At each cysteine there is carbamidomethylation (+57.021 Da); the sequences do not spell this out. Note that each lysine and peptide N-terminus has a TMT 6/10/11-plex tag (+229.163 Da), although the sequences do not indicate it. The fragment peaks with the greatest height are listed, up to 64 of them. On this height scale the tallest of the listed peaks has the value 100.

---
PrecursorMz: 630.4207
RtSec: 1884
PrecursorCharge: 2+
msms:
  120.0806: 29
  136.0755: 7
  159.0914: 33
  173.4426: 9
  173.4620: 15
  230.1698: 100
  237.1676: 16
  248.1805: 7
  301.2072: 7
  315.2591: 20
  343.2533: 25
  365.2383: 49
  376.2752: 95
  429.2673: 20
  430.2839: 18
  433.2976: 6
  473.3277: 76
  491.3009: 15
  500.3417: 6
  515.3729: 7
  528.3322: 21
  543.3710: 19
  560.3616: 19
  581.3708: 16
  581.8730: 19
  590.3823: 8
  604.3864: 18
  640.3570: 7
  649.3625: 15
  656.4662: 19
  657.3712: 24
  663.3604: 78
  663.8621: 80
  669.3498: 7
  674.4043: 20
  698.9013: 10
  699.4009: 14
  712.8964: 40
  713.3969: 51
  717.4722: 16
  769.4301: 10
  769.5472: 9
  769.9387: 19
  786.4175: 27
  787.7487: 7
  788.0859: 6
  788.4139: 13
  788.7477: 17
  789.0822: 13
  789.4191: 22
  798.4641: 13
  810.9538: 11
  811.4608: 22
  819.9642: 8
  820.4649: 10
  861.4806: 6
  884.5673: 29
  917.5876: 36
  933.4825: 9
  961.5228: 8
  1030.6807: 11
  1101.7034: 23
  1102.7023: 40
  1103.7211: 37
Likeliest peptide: ISLLIDK
Match probability: 0.98
Elemental formula: C53[13C]8H108N10[15N]2O15; Precursor mass error: +0.2 ppm; Intensity explained: 28%; Cleavages seen: 6 of 6
Labelled peaks: 230.1698 = cleaved tag; 315.2591 = a1; 343.2533 = b1; 376.2752 = y1; 430.2839 = b2; 491.3009 = y2; 515.3729 = a3; 543.3710 = b3; 604.3864 = y3; 717.4722 = y4; 769.5472 = b5; 884.5673 = b6; 917.5876 = y6

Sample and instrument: Derived from Arabidopsis thaliana. Quantitative proteomics of Arabidopsis thaliana seedlings comparing the gr1 mutant with wild type. Samples were TMT 6-plex labelled, pooled and fractionated by high pH reverse-phase HPLC, so each run is one fraction of the mixed sample. Sample conditions: material: seedling. Enzyme used for proteolysis: trypsin. Tandem mass spectra were obtained on Q Exactive by means of HCD fragmentation.